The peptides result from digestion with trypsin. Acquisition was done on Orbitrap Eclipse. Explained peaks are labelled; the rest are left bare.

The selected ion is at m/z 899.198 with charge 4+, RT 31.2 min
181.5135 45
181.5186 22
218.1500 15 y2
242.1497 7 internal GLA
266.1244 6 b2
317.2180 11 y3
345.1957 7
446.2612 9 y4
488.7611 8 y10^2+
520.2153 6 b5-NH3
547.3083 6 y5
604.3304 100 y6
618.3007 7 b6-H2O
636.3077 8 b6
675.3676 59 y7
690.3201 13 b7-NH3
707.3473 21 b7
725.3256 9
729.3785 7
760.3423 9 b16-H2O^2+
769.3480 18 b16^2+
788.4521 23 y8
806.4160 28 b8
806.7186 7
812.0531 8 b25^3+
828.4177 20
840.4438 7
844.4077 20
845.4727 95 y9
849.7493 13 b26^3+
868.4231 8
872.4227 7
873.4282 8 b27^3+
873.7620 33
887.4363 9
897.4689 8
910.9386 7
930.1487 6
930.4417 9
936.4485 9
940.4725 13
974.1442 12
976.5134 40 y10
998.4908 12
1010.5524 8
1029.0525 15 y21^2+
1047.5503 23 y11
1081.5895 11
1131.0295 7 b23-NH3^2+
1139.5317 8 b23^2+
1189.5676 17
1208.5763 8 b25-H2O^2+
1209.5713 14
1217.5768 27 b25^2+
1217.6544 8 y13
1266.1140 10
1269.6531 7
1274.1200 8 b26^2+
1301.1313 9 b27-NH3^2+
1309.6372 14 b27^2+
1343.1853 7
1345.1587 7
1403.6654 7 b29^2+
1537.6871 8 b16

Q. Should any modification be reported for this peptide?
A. None.

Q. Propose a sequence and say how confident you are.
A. QHGDVVAVTGDGTNDAPALKESDVGLAMGIAGTEVAK
Estimated confidence: secure, 99%
Could also be: nothing close

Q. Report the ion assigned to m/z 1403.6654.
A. Ion: b29^2+. m/z: 1403.6654. Corresponds to the first 29 residues (QHGDVVAVTGDGTNDAPALKESDVGLAMG), charge 2+.

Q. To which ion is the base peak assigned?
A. The signal at m/z 604.3304 is annotated y6: the last 6 residues (GTEVAK), charge 1+.

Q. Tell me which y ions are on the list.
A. y2, y3, y4, y5, y6, y7, y8, y9, y10, y11, y13 and y21.